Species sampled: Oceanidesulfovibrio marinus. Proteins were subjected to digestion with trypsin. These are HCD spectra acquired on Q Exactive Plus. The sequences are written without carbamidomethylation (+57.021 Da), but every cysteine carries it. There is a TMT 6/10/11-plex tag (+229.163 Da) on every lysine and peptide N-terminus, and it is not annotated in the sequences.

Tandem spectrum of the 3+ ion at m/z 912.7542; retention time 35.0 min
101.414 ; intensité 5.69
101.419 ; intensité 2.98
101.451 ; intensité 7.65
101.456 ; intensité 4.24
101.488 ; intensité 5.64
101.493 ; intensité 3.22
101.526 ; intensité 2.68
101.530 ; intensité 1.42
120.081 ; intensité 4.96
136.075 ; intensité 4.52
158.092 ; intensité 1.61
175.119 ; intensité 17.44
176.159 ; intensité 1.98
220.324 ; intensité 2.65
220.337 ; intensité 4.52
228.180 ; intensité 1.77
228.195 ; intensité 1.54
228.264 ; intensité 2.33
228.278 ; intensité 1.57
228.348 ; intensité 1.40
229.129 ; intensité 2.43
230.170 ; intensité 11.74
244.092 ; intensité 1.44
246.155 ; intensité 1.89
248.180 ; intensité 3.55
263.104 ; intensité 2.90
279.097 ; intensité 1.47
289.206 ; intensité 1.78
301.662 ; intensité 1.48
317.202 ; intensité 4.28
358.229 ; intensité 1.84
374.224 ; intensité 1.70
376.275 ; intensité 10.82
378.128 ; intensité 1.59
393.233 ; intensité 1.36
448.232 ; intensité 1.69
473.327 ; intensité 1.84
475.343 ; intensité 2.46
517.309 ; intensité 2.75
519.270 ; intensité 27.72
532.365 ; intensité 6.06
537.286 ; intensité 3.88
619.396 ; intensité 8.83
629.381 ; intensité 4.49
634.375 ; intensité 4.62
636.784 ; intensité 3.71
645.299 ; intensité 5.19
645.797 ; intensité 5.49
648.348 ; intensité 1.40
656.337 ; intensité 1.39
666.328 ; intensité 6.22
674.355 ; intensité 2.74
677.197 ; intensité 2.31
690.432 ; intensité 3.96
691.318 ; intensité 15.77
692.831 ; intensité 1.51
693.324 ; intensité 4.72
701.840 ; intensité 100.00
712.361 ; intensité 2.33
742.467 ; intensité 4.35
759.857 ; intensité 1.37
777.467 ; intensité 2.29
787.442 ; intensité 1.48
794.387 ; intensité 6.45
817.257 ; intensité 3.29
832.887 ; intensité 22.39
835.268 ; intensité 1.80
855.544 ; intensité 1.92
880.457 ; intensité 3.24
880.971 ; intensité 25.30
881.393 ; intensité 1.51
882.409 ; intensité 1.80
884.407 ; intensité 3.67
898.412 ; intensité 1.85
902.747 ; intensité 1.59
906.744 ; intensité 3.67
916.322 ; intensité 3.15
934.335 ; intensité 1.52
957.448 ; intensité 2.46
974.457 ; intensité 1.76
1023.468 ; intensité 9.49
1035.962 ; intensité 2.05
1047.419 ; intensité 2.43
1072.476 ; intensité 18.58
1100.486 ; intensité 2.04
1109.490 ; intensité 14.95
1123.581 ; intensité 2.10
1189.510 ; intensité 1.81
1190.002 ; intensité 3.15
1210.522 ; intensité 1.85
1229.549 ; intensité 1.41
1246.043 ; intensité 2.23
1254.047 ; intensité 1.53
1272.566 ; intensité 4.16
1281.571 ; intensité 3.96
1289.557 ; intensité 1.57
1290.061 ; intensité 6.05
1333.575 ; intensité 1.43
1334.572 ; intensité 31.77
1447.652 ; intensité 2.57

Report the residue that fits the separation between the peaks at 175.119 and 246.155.
Observed difference: 71.036. Matching residue: alanine (A). Residue mass: 71.037.

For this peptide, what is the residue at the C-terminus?
Arginine (R).

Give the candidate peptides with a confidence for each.
SGYEQYDFDIPTREDGDCLAR, 99%

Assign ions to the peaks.
120.081 imm F
136.075 imm Y
158.092 y1-NH3+
175.119 y1+
229.129 y2-NH3+
230.170 tag ion
246.155 y2+
263.104 int DF
279.097 int YD
289.206 a1+
317.202 b1+
374.224 b2+
378.128 int DFD
519.270 y4+
537.286 b3+
636.784 y11-NH3++
645.299 y11++
645.797 y11++ isotope
666.328 b4+
691.318 y6+
692.831 y12-H2O++
693.324 y12-NH3++
701.840 y12++
794.387 b5+
832.887 y14++
881.393 y15-H2O++
906.744 precursor-H2O+++
957.448 b6+
1023.468 b15++
1035.962 y17++
1072.476 b7+
1100.486 y18++
1109.490 b17++
1189.510 b18++
1190.002 b18++ isotope
1210.522 y20++
1246.043 b19++
1272.566 y11-NH3+
1281.571 b20++
1334.572 b9+
1447.652 b10+

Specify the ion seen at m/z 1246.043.
The m/z 1246.043 peak is b19++, meaning the first 19 residues (SGYEQYDFDIPTREDGDCL), charge 2+.

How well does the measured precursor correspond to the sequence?
Referenced to the computed m/z of 912.7518, the error is +2.6 ppm.